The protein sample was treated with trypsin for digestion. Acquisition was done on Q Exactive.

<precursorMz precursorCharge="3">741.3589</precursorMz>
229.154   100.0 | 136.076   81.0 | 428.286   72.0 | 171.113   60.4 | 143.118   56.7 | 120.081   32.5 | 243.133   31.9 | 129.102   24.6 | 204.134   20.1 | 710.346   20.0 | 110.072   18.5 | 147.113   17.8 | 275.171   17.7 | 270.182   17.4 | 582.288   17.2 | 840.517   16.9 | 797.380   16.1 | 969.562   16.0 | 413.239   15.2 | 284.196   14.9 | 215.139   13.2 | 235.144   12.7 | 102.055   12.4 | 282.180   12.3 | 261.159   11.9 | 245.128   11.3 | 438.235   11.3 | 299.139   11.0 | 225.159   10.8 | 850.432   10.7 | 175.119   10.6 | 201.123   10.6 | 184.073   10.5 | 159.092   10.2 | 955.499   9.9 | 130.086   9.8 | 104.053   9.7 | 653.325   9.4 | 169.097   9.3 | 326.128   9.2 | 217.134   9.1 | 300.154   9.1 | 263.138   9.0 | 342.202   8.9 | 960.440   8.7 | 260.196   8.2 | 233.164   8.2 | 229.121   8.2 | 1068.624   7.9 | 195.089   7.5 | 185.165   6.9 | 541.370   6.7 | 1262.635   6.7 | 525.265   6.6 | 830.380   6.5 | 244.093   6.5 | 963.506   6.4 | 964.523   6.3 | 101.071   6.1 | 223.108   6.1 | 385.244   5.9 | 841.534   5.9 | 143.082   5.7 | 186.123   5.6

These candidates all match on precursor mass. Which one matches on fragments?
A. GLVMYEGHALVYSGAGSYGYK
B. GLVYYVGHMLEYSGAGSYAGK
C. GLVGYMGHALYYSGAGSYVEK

Candidate B, GLVYYVGHMLEYSGAGSYAGK. For the b and y ions, the match counts are 3 for A, 14 for B and 3 for C.

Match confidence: firm, 99%
Ions assigned:
  147.113 y1
  204.134 y2
  275.171 y3
  438.235 y4
  525.265 y5
  263.138 y5^2
  582.288 y6
  653.325 y7
  710.346 y8
  797.380 y9
  960.440 y10
  171.113 b2
  270.182 b3
  1262.635 b11
  129.102 y1-H2O
  130.086 y1-NH3
  186.123 y2-H2O
  143.118 a2
  326.128 int. GHM
  102.055 imm. E
  104.053 imm. M
  110.072 imm. H
  136.076 imm. Y